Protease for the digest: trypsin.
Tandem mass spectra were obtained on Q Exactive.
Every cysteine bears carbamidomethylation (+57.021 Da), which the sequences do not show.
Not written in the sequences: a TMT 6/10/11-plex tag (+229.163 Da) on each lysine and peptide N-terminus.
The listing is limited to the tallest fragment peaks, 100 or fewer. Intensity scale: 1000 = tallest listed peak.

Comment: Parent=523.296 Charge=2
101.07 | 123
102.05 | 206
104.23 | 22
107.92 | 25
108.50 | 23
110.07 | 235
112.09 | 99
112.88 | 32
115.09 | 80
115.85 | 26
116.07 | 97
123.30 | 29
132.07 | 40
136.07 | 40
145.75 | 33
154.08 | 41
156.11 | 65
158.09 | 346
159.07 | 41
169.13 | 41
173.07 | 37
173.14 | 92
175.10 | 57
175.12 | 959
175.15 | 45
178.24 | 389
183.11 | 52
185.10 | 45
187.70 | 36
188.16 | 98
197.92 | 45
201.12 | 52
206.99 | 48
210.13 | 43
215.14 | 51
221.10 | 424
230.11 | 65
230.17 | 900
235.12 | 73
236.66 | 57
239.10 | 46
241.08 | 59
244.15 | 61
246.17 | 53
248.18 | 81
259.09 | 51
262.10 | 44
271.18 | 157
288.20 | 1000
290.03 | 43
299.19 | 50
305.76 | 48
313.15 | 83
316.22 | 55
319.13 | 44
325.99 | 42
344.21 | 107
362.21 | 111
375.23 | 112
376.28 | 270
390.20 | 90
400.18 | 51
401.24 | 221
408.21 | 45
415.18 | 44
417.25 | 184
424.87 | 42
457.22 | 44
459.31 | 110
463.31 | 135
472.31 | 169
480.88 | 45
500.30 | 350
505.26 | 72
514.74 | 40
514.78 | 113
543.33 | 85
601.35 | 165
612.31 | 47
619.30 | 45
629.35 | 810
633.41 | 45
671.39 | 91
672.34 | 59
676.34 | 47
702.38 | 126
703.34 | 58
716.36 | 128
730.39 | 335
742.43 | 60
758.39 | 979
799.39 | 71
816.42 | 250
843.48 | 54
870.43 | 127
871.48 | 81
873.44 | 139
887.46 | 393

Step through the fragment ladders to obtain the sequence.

From precursor m/z 523.296 and charge 2+, the neutral mass comes to 1044.577 Da.

y series, read from the C-terminus, starting from water plus a proton (19.018):
y1 175.12: +156.10 = R
y2 288.20: +113.08 = L/I
y3 417.25: +129.05 = E
y(n) 702.38: +285.13 = a gap that could be E + R, or V + W
MH+ - last y ion: 343.20 = N with the terminal +229.16

Starting from a proton (1.007), the b series reads from the N-terminus:
b1 344.21: +343.20 = N with the terminal +229.16
b2 401.24: +57.03 = G
b3 500.30: +99.06 = V
b4 629.35: +129.05 = E
b5 758.39: +129.04 = E
b6 871.48: +113.09 = L/I
Going from the last b ion to the whole peptide (MH+ minus water): 156.09 = R

The spectrum is assigned to NGVEEIR, calculated mass 1044.577 Da. The ladders do not distinguish L from I.

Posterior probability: 0.90
Assigned peaks:
ion	m/z
E immonium	102.05
R-NH3 immonium	112.09
y1-NH3	158.09
y1	175.12
whole tag	230.17
int(EE-H2O)	241.08
int(EE)	259.09
y2-NH3	271.18
y2	288.20
a1	316.22
b1	344.21
b2	401.24
int(GVEE)	415.18
y3	417.25
a3	472.31
b3	500.30
precursor-NH3^2	514.78
a4	601.35
b4-NH3	612.31
b4	629.35
y6	702.38
a5	730.39
b5	758.39
a6	843.48
b6	871.48